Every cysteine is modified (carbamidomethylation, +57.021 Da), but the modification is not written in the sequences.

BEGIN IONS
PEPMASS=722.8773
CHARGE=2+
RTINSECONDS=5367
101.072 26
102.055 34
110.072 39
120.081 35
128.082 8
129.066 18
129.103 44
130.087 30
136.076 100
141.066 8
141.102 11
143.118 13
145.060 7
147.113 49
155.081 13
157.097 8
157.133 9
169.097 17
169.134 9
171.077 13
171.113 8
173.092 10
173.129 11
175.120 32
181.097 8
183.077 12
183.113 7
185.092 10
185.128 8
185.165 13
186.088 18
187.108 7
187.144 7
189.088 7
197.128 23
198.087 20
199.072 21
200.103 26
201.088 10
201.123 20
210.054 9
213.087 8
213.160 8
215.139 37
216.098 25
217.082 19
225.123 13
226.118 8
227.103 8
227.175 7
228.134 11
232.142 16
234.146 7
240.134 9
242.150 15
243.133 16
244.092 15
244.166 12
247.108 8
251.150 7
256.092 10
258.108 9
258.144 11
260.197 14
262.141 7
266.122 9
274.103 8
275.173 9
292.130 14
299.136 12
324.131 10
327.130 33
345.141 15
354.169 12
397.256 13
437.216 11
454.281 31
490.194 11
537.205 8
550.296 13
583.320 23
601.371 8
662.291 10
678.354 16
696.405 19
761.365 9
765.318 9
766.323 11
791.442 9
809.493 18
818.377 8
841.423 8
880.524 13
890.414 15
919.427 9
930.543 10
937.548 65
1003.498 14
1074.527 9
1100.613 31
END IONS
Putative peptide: AGSEYGALIEGHIK, 99%
Modifications: none; Chemical formula: C64H101N17O21; Intensity explained: 47%; Cleavages seen: 12 of 13; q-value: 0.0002; Protein match: UMP-CMP kinase 1 (C29F7.3, O17622); Location: 44-57; Precursor neutral mass: 1443.740 Da; Order not shown by the fragments: A1-G2
Explained peaks: 101.072 (a2), 102.055 (immonium E), 110.072 (immonium H), 129.066 (b2), 129.103 (y1-H2O), 130.087 (y1-NH3), 136.076 (immonium Y), 147.113 (y1), 198.087 (b3-H2O), 216.098 (b3), 242.150 (int GAL), 256.092 (int GSE-H2O), 260.197 (y2), 274.103 (int GSE), 292.130 (int YGA), 324.131 (int EGH), 327.130 (b4-H2O), 345.141 (b4), 397.256 (y3), 437.216 (int IEGH), 454.281 (y4), 490.194 (b5-H2O), 583.320 (y5), 678.354 (y13-H2O++), 696.405 (y6), 809.493 (y7), 880.524 (y8), 937.548 (y9), 1100.613 (y10)

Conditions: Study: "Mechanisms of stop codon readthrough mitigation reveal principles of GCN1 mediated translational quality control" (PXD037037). Organisms in this study: Caenorhabditis elegans and Homo sapiens. Proteins were subjected to digestion with trypsin. Spectra from Q Exactive HF, fragmentation method HCD.